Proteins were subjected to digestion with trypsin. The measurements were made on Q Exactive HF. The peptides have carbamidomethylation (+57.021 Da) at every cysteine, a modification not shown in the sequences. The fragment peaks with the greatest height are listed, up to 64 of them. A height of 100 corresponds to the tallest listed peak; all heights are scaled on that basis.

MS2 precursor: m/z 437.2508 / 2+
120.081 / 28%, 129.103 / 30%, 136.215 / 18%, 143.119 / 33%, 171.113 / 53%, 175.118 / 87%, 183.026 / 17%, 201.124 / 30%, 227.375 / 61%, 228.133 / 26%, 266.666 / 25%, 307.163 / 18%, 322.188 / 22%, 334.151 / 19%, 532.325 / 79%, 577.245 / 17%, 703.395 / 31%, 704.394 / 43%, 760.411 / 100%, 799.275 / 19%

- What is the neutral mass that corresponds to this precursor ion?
  872.487 Da [(m/z − 1.00728) × 2].

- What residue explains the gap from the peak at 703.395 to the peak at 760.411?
  It works out to 57.016, which fits glycine (G) (residue mass 57.021).

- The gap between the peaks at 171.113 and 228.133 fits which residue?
  Here the gap is 57.020, a match for glycine (G) with its residue mass of 57.021.

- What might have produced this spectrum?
  LGGNPLFR [99%]

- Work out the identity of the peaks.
  120.081 -> imm F, 143.119 -> a2, 171.113 -> b2, 175.118 -> y1, 228.133 -> b3, 266.666 -> y4^2, 322.188 -> y2, 532.325 -> y4, 703.395 -> y6, 760.411 -> y7

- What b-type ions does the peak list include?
  b2 and b3.

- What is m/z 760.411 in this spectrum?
  That peak, m/z 760.411, is y7: the last 7 residues (GGNPLFR), charge 1+.

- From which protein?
  ATP-binding cassette sub-family A member 2 (ABCA2, Q9BZC7), residues 216 to 223.